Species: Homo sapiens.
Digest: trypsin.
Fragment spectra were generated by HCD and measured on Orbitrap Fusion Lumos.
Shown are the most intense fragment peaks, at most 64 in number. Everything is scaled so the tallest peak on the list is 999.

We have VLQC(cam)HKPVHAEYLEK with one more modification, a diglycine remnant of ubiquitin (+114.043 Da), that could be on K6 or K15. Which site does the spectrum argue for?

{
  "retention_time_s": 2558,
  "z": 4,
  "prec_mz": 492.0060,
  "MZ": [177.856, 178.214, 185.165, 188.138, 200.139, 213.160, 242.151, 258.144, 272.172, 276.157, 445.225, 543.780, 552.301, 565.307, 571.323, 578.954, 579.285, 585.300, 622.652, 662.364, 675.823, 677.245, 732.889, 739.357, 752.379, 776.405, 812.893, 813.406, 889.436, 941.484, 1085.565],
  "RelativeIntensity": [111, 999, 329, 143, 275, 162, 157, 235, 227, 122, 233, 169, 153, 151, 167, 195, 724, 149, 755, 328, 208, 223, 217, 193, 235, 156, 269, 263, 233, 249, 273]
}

Site = K6; peptide = VLQC(cam)HK(gg)PVHAEYLEK. Compatible with y7++ at 445.225, y6 at 752.379 and y9 at 1085.565: K6. Not compatible: K15.

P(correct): 99%
Ion assignments: 185.165 [a2]; 213.160 [b2]; 258.144 [y2-H2O]; 276.157 [y2]; 445.225 [y7++]; 552.301 [y4]; 622.652 [y14+++]; 732.889 [y11++]; 752.379 [y6]; 812.893 [y12++]; 889.436 [y7]; 1085.565 [y9]